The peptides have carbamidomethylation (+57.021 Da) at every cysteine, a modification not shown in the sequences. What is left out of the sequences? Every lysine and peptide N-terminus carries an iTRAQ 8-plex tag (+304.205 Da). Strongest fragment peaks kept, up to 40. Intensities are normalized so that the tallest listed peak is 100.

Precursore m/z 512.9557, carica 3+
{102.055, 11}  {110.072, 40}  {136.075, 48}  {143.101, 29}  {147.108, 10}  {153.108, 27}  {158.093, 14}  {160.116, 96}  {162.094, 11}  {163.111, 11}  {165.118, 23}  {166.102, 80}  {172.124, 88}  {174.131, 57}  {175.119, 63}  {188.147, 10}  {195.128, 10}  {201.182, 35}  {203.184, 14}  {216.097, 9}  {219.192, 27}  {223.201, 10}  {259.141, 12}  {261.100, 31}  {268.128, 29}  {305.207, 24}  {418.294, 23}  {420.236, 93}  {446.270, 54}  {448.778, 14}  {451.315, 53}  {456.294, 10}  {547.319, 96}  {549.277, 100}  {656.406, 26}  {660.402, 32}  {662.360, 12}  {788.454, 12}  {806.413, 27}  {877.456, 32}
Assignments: 102.06 imm. E; 158.09 y1-NH3; 175.12 y1; 195.13 y3 2+; 216.10 int SGA; 259.14 y2-NH3; 420.24 b1; 446.27 y4; 547.32 y5; 549.28 b2; 660.40 y6; 662.36 b3; 788.45 y8; 806.41 b5; 877.46 b6
Putative IDs:
1. N[+0.9840]ELSGALTGLTR	99%
Mods: deamidation on N1 | Chemical formula: C58[13C]7H113N18[15N]O23 | Monoisotopic mass: 1535.8462 Da | Backbone bonds with an ion: 10 of 11 | Order not shown by the fragments: L10-T11

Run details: Digestion protease: trypsin. The mass spectrometer used for acquisition was Q Exactive.